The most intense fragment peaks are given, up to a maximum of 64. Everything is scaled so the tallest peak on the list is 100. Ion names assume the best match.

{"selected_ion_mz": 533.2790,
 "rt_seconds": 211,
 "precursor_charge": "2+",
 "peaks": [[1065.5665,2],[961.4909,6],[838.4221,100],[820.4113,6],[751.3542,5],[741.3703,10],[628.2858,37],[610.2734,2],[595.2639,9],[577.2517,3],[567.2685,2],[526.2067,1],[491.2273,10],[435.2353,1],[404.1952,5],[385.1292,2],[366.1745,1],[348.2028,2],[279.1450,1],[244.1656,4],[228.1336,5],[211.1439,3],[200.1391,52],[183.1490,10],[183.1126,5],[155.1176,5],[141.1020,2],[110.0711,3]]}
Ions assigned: 244.1656 = y2 +PK, 404.1952 = y3 +C[Carbamidomethyl], 491.2273 = y4 +S, 628.2858 = y5 +H, 741.3703 = y6 +I, 838.4221 = y7 +P, 228.1336 = b2 +NI, 610.2734 = y5-H2O, 820.4113 = y7-H2O, 200.1391 = a2, 183.1490 = int(IP-CO), 211.1439 = int(IP), 348.2028 = int(PIH), 385.1292 = int(HSC[Carbamidomethyl]), 435.2353 = int(PIHS), 595.2639 = int(PIHSC[Carbamidomethyl]), 110.0711 = imm. H
Proposed sequence: NIPIHSC[Carbamidomethyl]PK [very high, 99%]
Modifications: carbamidomethylation on C7
Chemical formula: C46H76N14O13S
Mass error: -0.2 ppm
Bonds covered: 6 of 8
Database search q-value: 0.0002

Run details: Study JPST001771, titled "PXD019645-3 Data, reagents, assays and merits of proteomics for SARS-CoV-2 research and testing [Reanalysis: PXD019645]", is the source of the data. Cell lysates digested, peptides fractionated into many fractions (possibly stable isotope labelled), analysed by LC-MS/MS on an Orbitrap Fusion Lumos; reanalysed with MaxQuant. The sample: material: cells. The peptides come from proteins digested with trypsin. Data were collected on Orbitrap Fusion Lumos.